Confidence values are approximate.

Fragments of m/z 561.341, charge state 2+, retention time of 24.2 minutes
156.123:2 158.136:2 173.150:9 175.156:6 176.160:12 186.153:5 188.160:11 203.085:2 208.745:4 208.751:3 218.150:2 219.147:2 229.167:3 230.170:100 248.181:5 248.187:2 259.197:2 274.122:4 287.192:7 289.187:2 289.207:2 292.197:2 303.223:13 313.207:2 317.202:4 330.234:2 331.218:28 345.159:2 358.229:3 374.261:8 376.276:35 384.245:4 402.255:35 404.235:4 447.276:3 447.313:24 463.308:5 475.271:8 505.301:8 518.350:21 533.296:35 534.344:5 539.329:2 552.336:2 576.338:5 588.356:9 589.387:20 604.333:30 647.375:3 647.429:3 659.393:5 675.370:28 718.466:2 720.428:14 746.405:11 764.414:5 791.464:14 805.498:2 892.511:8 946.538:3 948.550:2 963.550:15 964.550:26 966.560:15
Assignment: [TMT6plex]-TAMAAAK[TMT6plex] (prob. 0.99)
PTMs: a TMT 6/10/11-plex tag on the N-terminus and a TMT 6/10/11-plex tag on K7 | Elemental formula: C43[13C]8H90N10[15N]2O13S | Monoisotopic mass: 1120.6680 Da | Bond coverage: 6 of 6 | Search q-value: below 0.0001 | Source protein: Large ribosomal subunit protein eL24 (RPL24, P83731) | Taxon: Homo sapiens | Neutral mass: 1120.667 Da | Order not fixed by the main ion series: none
Assignments:
156.123 2 n/a
158.136 2 n/a
173.150 9 n/a
175.156 6 n/a
176.160 12 n/a
186.153 5 n/a
188.160 11 n/a
203.085 2 AM internal
208.745 4 n/a
208.751 3 n/a
218.150 2 n/a
219.147 2 n/a
229.167 3 n/a
230.170 100 whole tag
248.181 5 n/a
248.187 2 n/a
259.197 2 n/a
274.122 4 AMA internal
287.192 7 n/a
289.187 2 n/a
289.207 2 n/a
292.197 2 n/a
303.223 13 a1
313.207 2 n/a
317.202 4 n/a
330.234 2 n/a
331.218 28 b1
345.159 2 AMAA internal
358.229 3 n/a
374.261 8 a2
376.276 35 y1
384.245 4 b2-H2O
402.255 35 b2
404.235 4 n/a
447.276 3 n/a
447.313 24 y2
463.308 5 n/a
475.271 8 n/a
505.301 8 a3
518.350 21 y3
533.296 35 b3
534.344 5 n/a
539.329 2 n/a
552.336 2 precursor-H2O^2
576.338 5 a4
588.356 9 n/a
589.387 20 y4
604.333 30 b4
647.375 3 a5
647.429 3 n/a
659.393 5 n/a
675.370 28 b5
718.466 2 n/a
720.428 14 y5
746.405 11 b6
764.414 5 n/a
791.464 14 y6
805.498 2 n/a
892.511 8 n/a
946.538 3 n/a
948.550 2 n/a
963.550 15 n/a
964.550 26 n/a
966.560 15 n/a

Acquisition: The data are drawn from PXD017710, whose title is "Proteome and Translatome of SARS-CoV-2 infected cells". Sample source (organism): Homo sapiens. Experimental condition: run type: fraction series; material: cells; fraction: 6. The enzyme used for digestion was trypsin. Spectra were acquired by HCD fragmentation; the instrument was Q Exactive HF.